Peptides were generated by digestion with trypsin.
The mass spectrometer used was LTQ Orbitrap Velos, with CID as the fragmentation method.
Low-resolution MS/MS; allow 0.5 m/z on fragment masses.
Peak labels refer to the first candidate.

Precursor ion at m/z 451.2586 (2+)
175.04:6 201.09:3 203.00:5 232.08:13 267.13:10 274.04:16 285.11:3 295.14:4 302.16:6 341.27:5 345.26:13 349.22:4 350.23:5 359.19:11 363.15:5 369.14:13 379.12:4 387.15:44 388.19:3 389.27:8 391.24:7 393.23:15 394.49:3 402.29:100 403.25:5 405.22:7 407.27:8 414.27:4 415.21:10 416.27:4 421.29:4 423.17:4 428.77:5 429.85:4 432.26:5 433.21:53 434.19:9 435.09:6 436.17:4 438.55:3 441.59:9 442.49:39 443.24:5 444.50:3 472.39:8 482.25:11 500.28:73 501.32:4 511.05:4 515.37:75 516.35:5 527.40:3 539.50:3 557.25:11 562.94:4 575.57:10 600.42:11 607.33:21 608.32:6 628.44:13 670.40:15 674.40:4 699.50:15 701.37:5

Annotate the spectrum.
y2 +GR 232.08; y3 +L 345.26; y4 +G 402.29; y5 +I 515.37; y6 +L 628.44; y7 +A 699.50; b2 +SD 203.00; b3 +A 274.04; b4 +L 387.15; b5 +I 500.28; b6 +G 557.25; b7 +L 670.40; b4-H2O 369.14; b5-H2O 482.25; a4 359.19; p-H2O++ 442.49; b4 isotope 388.19; y4 isotope 403.25; b5 isotope 501.32; y5 isotope 516.35

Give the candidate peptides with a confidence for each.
{"SDALIGLGR": "firm"}

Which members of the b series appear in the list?
b2, b3, b4, b5, b6 and b7.